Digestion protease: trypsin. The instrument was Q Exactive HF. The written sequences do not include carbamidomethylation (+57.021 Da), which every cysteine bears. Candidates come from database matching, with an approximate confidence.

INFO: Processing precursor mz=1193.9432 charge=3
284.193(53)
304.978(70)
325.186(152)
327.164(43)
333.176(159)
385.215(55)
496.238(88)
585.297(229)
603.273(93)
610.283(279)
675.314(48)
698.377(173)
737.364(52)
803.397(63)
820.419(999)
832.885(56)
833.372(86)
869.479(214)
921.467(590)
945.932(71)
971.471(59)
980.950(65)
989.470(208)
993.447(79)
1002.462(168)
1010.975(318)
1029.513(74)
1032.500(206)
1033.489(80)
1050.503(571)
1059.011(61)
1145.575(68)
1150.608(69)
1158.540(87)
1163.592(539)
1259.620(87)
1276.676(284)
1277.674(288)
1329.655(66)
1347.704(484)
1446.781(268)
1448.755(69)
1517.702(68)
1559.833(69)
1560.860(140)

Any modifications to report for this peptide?
Yes, the peptide has carbamylation on K7.

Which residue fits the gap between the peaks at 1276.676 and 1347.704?
The residue matching the gap of 71.028 is alanine (A), residue mass 71.037.

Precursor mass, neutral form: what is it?
Taking the proton mass 1.00728 off the m/z and then multiplying by 3 gives 3578.808 Da.

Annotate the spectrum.
333.176 is y3 | 496.238 is y4 | 610.283 is y5 | 820.419 is y7 | 921.467 is y8 | 1050.503 is y9 | 1163.592 is y10 | 1276.676 is y11 | 1347.704 is y12 | 1446.781 is y13 | 385.215 is b3 | 585.297 is b5 | 698.377 is b6 | 869.479 is b7 | 1029.513 is b8 | 1158.540 is b9 | 1259.620 is b10 | 1517.702 is b13 | 832.885 is b14^2 | 1010.975 is b17^2 | 803.397 is y7-NH3 | 1032.500 is y9-H2O | 1033.489 is y9-NH3 | 1145.575 is y10-H2O | 1002.462 is b17-NH3^2 | 1059.011 is b18-NH3^2 | 325.186 is int. PIN | 603.273 is int. PINYD | 1277.674 is y11 iso1

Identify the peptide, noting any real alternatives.
DLRAELK(carb)CETSGNFENLLVALLETPINYDAK
Estimated probability: 90%